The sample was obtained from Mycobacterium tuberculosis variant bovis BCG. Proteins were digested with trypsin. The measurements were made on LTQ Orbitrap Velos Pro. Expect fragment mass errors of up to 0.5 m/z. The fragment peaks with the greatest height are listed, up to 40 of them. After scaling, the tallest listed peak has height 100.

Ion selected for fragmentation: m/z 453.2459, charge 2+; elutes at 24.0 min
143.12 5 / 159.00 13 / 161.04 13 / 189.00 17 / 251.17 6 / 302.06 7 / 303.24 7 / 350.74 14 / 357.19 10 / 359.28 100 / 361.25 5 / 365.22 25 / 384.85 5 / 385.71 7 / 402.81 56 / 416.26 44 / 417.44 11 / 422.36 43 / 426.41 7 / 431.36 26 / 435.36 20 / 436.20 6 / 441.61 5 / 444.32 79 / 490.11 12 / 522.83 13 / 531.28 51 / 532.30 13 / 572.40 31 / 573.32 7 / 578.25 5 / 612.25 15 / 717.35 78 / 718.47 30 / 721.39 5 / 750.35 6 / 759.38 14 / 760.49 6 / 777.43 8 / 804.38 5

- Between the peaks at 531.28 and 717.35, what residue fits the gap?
  The gap comes to 186.07. The residue that fits is tryptophan (W), residue mass 186.08.

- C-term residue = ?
  Residue: lysine (K).

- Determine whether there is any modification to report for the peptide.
  None to report.

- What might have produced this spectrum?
  TSWDLRK
Match confidence: high, 99%

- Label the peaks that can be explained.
  immonium W	159.00
a2	161.04
b2	189.00
b3-H2O	357.19
y5++	359.28
y6++	402.81
y3	416.26
y3 M+1	417.44
precursor-H2O++	444.32
b4	490.11
y4	531.28
y4 M+1	532.30
y5	717.35
y5 M+1	718.47
b6	759.38
b6 M+1	760.49
y6	804.38

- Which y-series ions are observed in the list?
  y3, y4, y5 and y6.

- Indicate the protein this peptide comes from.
  Cholesterol oxidase (choD, P9WMV9), residues 47 to 53.

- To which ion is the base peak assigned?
  The ion y5++ gives the peak at m/z 359.28; it corresponds to the last 5 residues (WDLRK), charge 2+.

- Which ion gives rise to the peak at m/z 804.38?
  The peak at m/z 804.38 is y6: the last 6 residues (SWDLRK), charge 1+.